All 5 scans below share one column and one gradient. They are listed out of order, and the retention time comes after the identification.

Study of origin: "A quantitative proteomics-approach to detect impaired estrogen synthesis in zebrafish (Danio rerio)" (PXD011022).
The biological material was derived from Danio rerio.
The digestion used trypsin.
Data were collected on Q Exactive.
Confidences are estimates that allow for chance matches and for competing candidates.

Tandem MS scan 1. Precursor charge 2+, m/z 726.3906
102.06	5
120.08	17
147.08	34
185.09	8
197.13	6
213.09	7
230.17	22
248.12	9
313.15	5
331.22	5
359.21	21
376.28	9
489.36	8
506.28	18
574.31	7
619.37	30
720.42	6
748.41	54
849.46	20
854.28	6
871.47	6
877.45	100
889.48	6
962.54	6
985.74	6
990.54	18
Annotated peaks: y1 at 147.08 | y2 at 248.12 | b1 at 359.21 | b2 at 506.28 | b3 at 619.37 | b4 at 748.41 | b5 at 877.45 | b6 at 990.54 | a1 at 331.22 | a4 at 720.42 | a5 at 849.46 | a6 at 962.54 | immonium E at 102.06 | immonium F at 120.08 | tag ion at 230.17
Possible sequences: {"[+229.1629]-EFLEELLTTQ": "99%"}
Recorded at 118.9 min

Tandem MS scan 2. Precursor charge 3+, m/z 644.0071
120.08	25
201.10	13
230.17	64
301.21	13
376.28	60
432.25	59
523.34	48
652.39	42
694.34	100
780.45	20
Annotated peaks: y1 at 376.28 | y2 at 523.34 | y3 at 652.39 | y4 at 780.45 | b1 at 301.21 | b2 at 432.25 | b4 at 694.34 | immonium F at 120.08 | tag ion at 230.17
Possible sequences: {"[+229.1629]-AMFDQSQIQEFK[+229.1629]": "99%"}
Recorded at 61.6 min

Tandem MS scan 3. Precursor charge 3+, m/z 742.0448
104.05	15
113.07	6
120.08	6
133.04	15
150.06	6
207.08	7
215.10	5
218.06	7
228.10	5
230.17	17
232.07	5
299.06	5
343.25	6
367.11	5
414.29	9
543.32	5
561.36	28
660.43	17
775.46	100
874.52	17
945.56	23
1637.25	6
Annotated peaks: y1 at 150.06 | y2 at 207.08 | y3 at 367.11 | b1 at 343.25 | b2 at 414.29 | b3 at 561.36 | b4 at 660.43 | b5 at 775.46 | b6 at 874.52 | b7 at 945.56 | internal VD at 215.10 | internal C[+57.0215]G at 218.06 | internal AC[+57.0215] at 232.07 | immonium M at 104.05 | immonium F at 120.08 | immonium C(cam) at 133.04 | tag ion at 230.17
Possible sequences: {"[+229.1629]-LAFVDVATGSLGQGLGAAC[+57.0215]GM": "99%"}
Recorded at 112.7 min

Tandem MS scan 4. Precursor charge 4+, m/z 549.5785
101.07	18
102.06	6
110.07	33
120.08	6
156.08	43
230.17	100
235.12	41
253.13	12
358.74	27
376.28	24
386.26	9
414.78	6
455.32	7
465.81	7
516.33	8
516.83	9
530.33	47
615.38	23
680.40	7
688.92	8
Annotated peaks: y1 at 156.08 | y2 at 253.13 | b2²⁺ at 358.74 | b4²⁺ at 465.81 | b5²⁺ at 530.33 | b7²⁺ at 615.38 | y2-H2O at 235.12 | internal K[+229.1629]P at 455.32 | immonium Q at 101.07 | immonium E at 102.06 | immonium H at 110.07 | tag ion at 230.17
Possible sequences: {"[+229.1629]-K[+229.1629]ELTELGEQVK[+229.1629]PH": "99%"}
Recorded at 31.9 min

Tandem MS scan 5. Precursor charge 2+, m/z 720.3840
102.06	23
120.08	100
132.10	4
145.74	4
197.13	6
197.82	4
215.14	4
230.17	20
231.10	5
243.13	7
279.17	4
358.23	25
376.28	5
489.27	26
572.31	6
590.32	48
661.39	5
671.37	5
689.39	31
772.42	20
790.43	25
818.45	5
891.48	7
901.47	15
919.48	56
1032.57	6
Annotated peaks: y1 at 132.10 | y2 at 279.17 | b1 at 358.23 | b2 at 489.27 | b3 at 590.32 | b4 at 689.39 | b5 at 790.43 | b6 at 919.48 | b7 at 1032.57 | b3-H2O at 572.31 | b4-H2O at 671.37 | b5-H2O at 772.42 | b6-H2O at 901.47 | a4 at 661.39 | a6 at 891.48 | internal EL-CO at 215.14 | internal TE at 231.10 | internal EL at 243.13 | immonium E at 102.06 | immonium F at 120.08 | tag ion at 230.17
Possible sequences: {"[+229.1629]-QMTVTELEFL": "99%"}
Recorded at 104.1 min